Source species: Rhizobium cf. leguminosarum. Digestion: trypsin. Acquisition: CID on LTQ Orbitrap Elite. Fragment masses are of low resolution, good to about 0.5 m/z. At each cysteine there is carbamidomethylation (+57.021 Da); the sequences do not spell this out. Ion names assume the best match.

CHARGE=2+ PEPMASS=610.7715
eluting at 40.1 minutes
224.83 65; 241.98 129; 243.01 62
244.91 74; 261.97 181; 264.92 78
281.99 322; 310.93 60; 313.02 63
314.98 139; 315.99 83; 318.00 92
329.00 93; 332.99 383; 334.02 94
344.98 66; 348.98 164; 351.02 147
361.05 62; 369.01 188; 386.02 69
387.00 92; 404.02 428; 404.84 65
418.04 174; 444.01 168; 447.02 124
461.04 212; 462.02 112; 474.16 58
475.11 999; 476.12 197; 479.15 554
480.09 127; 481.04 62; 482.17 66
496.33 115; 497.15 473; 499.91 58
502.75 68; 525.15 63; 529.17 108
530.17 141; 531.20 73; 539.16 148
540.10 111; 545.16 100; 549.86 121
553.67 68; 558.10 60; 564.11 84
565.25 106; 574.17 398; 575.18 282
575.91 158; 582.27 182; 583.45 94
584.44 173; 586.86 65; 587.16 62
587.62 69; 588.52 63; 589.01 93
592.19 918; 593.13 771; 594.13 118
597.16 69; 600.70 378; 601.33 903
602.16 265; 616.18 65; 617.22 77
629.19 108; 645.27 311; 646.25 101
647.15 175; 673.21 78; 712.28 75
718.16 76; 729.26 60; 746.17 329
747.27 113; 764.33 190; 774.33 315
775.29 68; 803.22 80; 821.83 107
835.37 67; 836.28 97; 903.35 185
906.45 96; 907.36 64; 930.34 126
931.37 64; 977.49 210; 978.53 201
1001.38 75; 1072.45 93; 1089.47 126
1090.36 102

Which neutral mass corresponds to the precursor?
By the relation M = (m/z − 1.00728) × 2, M is 1219.528 Da.

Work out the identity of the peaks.
361.05 = y(2); 418.04 = y(3); 475.11 = y(4); 574.17 = y(5); 645.27 = y(6); 774.33 = y(7); 903.35 = y(8); 1089.47 = y(10); 545.16 = y(10)^2; 318.00 = b(3); 447.02 = b(4); 647.15 = b(6); 746.17 = b(7); 803.22 = b(8); 558.10 = b(5)-H2O; 629.19 = b(6)-H2O; 601.33 = parent-H2O^2; 476.12 = y(4)+i; 646.25 = y(6)+i; 747.27 = b(7)+i; 1090.36 = y(10)+i

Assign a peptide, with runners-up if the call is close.
MGEEEAVGGWR
Conf.: 0.99

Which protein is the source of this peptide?
Acetyltransferase (BA011_06420, A0A1B1C6N1, Rhizobium leguminosarum), residues 54 to 64 (other genes whose proteins hold it: 5).

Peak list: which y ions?
y2, y3, y4, y5, y6, y7, y8 and y10.

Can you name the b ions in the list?
b3, b4, b6, b7 and b8.

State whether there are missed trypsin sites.
Zero missed sites.